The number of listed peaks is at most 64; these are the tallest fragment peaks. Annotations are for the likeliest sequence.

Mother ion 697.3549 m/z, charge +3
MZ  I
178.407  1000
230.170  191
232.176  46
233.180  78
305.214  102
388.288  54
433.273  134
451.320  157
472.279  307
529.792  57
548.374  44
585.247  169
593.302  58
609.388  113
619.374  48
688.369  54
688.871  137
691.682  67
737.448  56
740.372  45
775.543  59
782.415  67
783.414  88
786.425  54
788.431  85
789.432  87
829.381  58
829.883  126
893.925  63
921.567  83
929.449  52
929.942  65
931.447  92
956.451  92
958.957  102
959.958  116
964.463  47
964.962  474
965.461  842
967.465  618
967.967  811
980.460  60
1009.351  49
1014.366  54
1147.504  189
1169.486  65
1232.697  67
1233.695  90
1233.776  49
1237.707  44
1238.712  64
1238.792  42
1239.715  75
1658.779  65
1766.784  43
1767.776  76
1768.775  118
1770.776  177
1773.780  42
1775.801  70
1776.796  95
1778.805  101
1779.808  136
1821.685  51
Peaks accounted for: tag ion (305.214) | b1+ (433.273) | y1+ (451.320) | y7++ (529.792) | b2+ (593.302) | y3+ (609.388) | precursor-NH3+++ (691.682) | y4+ (737.448) | b3+ (740.372) | y6+ (921.567) | b6+ (1169.486)
What it could be:
  (tmtpro)-QC(cam)FYEDIAQGTK(tmtpro), carrying a sodium ion in place of a proton (+21.982 Da) at an undetermined site | 0.40
Measured neutral mass: 2089.043 Da

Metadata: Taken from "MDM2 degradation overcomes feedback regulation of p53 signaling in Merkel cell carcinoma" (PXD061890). Origin (species): Homo sapiens. The protease here was trypsin. Instrument = Orbitrap Fusion Lumos; fragmentation = HCD.